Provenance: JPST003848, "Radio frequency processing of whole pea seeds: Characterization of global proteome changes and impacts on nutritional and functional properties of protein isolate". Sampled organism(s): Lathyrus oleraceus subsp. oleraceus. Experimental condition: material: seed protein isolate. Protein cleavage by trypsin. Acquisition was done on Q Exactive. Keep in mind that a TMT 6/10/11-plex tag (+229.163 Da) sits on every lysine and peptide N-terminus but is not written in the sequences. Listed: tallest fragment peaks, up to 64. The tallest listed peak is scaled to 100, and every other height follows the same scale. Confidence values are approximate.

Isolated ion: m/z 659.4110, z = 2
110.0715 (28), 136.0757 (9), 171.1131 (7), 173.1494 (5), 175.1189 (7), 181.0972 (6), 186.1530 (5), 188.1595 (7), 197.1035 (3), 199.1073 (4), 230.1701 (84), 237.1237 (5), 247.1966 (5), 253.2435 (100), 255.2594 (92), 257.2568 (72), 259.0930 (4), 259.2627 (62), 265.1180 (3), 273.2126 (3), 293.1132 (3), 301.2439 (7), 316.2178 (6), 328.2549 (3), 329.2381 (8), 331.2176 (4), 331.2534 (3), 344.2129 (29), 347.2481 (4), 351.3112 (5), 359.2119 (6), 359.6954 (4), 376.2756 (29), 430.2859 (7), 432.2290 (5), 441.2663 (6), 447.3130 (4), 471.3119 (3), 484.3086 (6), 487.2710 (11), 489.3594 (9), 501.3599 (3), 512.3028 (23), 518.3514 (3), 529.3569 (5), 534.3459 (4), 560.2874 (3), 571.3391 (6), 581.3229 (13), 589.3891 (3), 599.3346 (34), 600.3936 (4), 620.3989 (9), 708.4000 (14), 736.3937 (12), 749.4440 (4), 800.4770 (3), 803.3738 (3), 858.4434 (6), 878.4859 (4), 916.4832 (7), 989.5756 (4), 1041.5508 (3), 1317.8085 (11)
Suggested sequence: VTVAEAAAK
Confidence: fairly confident
Mods: only the fixed ones | Precursor error: +0.4 ppm | Intensity explained: 20%
Peak annotations: 230.17 (intact tag) | 376.28 (y1) | 1317.81 (prec) | 329.24 (b1) | 301.24 (a1) | 430.29 (b2) | 529.36 (b3) | 989.58 (y8) | 447.31 (y2) | 600.39 (b4) | 518.35 (y3) | 589.39 (y4) | 501.36 (a3) | 800.48 (b6)
Further peaks fit a co-eluting peptide: NPASHPTYEEMIK/3 at m/z 659.02, with 441.27 (b2) | 489.36 (y2) | 512.30 (b3) | 599.33 (b4) | 620.40 (y3) | 736.39 (b5) | 749.44 (y4) | 878.49 (y5) | 1041.55 (y6)